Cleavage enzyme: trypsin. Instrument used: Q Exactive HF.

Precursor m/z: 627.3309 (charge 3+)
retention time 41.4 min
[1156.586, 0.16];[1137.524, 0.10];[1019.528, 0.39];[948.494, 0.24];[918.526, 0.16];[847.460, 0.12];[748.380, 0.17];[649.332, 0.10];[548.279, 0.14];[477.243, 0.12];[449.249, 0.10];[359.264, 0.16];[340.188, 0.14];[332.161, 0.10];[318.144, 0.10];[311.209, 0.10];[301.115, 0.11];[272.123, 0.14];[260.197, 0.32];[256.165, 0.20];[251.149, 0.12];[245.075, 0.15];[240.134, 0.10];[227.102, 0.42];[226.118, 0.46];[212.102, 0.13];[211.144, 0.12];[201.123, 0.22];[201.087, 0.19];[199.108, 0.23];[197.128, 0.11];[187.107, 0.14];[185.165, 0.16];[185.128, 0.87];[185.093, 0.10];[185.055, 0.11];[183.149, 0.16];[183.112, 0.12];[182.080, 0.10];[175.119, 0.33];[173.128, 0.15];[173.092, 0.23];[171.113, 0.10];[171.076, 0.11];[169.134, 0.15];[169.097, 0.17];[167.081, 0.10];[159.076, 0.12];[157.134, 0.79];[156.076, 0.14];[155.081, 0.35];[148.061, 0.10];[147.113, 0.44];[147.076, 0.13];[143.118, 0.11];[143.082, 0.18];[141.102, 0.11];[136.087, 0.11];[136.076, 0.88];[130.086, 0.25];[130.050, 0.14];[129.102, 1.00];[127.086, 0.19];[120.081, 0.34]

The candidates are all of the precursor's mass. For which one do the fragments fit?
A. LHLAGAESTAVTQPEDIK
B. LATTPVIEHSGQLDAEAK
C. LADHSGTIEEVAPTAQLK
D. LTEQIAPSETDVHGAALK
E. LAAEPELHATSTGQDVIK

E
How many b and y ions does each candidate match? 3 for A, 3 for B, 3 for C, 2 for D and 10 for E.

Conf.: 0.99
Peak labels: 147.113 [y1], 260.197 [y2], 359.264 [y3], 847.460 [y8], 948.494 [y9], 1019.528 [y10], 1156.586 [y11], 748.380 [y14 2+], 185.128 [b2], 256.165 [b3], 129.102 [y1-H2O], 130.086 [y1-NH3], 157.134 [a2], 272.123 [int AAE], 301.115 [int GQD], 340.188 [int PEL], 477.243 [int PELH], 548.279 [int PELHA], 649.332 [int PELHAT]